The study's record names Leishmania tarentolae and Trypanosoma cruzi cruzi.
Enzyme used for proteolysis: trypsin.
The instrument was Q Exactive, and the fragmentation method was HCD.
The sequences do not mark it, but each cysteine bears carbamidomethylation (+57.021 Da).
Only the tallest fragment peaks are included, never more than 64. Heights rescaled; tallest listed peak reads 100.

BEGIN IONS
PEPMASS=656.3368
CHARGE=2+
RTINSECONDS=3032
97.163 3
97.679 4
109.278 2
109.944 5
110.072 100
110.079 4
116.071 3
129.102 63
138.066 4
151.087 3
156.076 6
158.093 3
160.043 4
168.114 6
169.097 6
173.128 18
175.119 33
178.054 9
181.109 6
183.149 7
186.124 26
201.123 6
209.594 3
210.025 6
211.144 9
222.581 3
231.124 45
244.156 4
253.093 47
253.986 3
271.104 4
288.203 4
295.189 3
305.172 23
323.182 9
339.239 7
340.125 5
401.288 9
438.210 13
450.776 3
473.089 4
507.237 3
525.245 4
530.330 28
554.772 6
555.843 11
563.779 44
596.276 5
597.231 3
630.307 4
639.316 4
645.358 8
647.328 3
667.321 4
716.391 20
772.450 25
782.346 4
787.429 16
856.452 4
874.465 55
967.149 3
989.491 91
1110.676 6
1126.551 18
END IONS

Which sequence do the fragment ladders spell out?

The precursor appears at m/z 656.3368 with charge 2+; its neutral mass is 1310.659 Da.

y fragments, read from the C-terminus, starting with one water and one proton (19.018):
y1 175.119: +156.101 = R
y2 288.203: +113.084 = L/I
y3 401.288: +113.085 = L/I
y4 530.330: +129.042 = E
y5 645.358: +115.028 = D
y6 716.391: +71.033 = A
y7 787.429: +71.038 = A
y8 874.465: +87.036 = S
y9 989.491: +115.026 = D
y10 1126.551: +137.060 = H
Going from the last y ion to the whole peptide (MH+): 185.12 = possibly G + K (order not shown)

b ladder, starting at 1.007 for a proton, read from the N-terminus:
b2 186.124: +185.117 = possibly G + K (order not shown)
b3 323.182: +137.058 = H
b4 438.210: +115.028 = D
b5 525.245: +87.035 = S
b6 596.276: +71.031 = A
b7 667.321: +71.045 = A
b8 782.346: +115.025 = D

Together the steps give [185.117 Da]HDSAADELLR, with each open stretch written as its mass. Each L may be isoleucine.

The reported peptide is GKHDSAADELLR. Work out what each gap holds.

Gap 185.117 -> GK (185.116)
The peptide's calculated mass is 1310.658 Da.

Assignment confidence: confident
Explained peaks:
175.119: y1 +R
288.203: y2 +L
401.288: y3 +L
530.330: y4 +E
645.358: y5 +D
716.391: y6 +A
787.429: y7 +A
874.465: y8 +S
989.491: y9 +D
1126.551: y10 +H
563.779: y10(2+)
186.124: b2 +GK
323.182: b3 +H
438.210: b4 +D
525.245: b5 +S
596.276: b6 +A
667.321: b7 +A
782.346: b8 +D
158.093: y1-NH3
856.452: y8-H2O
554.772: y10-H2O(2+)
168.114: b2-H2O
169.097: b2-NH3
305.172: b3-H2O
295.189: a3
647.328: precursor-H2O(2+)
253.093: internal-HD
340.125: internal-HDS
110.072: immonium H